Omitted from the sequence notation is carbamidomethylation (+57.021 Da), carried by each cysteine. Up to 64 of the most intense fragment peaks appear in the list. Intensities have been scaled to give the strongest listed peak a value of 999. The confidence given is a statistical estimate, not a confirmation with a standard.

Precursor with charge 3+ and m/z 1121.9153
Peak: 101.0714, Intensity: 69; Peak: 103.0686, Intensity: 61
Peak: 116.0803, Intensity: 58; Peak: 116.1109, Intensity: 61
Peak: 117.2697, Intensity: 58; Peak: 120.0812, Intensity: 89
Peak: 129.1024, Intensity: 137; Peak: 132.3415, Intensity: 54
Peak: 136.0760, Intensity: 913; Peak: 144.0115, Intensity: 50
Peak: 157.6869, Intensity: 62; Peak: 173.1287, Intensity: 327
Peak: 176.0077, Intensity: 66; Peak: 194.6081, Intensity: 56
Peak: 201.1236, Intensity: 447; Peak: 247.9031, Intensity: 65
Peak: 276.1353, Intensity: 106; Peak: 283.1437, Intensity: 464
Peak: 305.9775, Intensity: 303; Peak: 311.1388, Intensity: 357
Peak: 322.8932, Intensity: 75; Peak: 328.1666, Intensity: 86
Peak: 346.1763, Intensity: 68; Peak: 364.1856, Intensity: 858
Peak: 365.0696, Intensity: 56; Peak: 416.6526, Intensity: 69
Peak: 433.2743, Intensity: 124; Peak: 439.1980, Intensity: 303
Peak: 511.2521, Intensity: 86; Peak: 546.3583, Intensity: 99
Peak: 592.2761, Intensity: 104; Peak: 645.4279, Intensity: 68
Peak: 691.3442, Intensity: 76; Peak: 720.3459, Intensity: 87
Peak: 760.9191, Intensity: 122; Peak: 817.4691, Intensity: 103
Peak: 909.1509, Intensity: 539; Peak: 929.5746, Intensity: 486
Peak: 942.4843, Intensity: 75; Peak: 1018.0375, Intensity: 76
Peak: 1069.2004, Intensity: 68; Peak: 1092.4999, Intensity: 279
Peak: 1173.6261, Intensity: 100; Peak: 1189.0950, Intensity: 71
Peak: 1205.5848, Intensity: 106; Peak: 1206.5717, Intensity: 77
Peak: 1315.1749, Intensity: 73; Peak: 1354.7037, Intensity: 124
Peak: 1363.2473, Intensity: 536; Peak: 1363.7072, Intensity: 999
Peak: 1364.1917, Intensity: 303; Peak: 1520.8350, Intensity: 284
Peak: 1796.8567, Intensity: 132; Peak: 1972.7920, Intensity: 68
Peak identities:
Imm-Y: 136.0760
b3: 364.1856
y10: 929.5746
internal YF-CO: 283.1437
b2: 201.1236
internal YF: 311.1388
a2: 173.1287
internal YFQ: 439.1980
y15: 1520.8350
y1-H2O: 129.1024
y26-NH3++: 1354.7037
y4: 433.2743
y15++: 760.9191
internal FQ: 276.1353
internal PPSFY: 592.2761
y16++: 817.4691
y12: 1173.6261
y5: 546.3583
Imm-F: 120.0812
b4: 511.2521
y20++: 1018.0375
internal PPSFYV: 691.3442
Imm-Q: 101.0714
y6: 645.4279
b3-H2O: 346.1763
Proposed peptides: {"SIYFQPPSFYVSAQDLPHIEN(deam)GGVAVLTGKK": "probable, 90%"}
Molecular formula: C156H235N37O46; Monoisotopic mass: 3362.7187 Da; Precursor mass error: +1.6 ppm; Matched intensity: 57%; Bond coverage: 11 of 30; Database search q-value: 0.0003; Protein: Apoptosis-inducing factor 1, mitochondrial (AIFM1, O95831); Location: 202-232; Organism: Homo sapiens; Observed mass: 3362.724 Da

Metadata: The biological material was derived from Homo sapiens. Conditions of this sample: run type: fraction series; material: kidney cortex biopsy, pooled; fraction: gel slice 11. The sample was digested using trypsin. Data acquired on Q Exactive HF.